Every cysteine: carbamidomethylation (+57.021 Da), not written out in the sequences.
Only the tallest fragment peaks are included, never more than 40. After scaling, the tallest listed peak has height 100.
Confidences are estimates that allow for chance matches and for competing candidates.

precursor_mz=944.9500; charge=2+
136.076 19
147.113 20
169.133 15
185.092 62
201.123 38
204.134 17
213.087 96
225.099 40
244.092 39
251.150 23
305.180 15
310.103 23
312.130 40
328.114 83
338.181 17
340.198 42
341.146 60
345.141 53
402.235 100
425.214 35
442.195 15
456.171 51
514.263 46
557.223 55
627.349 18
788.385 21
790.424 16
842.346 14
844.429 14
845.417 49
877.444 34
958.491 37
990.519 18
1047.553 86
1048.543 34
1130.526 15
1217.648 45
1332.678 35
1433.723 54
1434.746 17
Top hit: DPDQTDGLGLSYLSSHIA, secure
Elemental formula: C81H125N21O31
Calculated monoisotopic mass: 1887.8850 Da
Explained intensity: 77%
Bond coverage: 12 of 17
Source protein: Gelsolin (GSN, P06396)
Protein's organism: Homo sapiens
Residues the ladder does not order: D1-P2, G7-L8, H16-A18
Fragment assignments:
y3: 340.198
y5: 514.263
y6: 627.349
y7: 790.424
y8: 877.444
y9: 990.519
y10: 1047.553
y12: 1217.648
y13: 1332.678
y14: 1433.723
b2: 213.087
b3: 328.114
b4: 456.171
b5: 557.223
b8: 842.346
b3-H2O: 310.103
a2: 185.092
LS internal: 201.123
SH internal: 225.099
DQ internal: 244.092
HI internal: 251.150
SSH internal: 312.130
SHI internal: 338.181
PDQ internal: 341.146
DQT internal: 345.141
LSSH internal: 425.214
PDQT internal: 442.195
Y immonium: 136.076

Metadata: Biological source: Homo sapiens. Conditions of this sample: material: colon mucosa biopsy (sigmoid); clinical group: healthy control; method: nanoLC C18, Q Exactive Plus, positive DDA, label-free. Precursors were fragmented using HCD.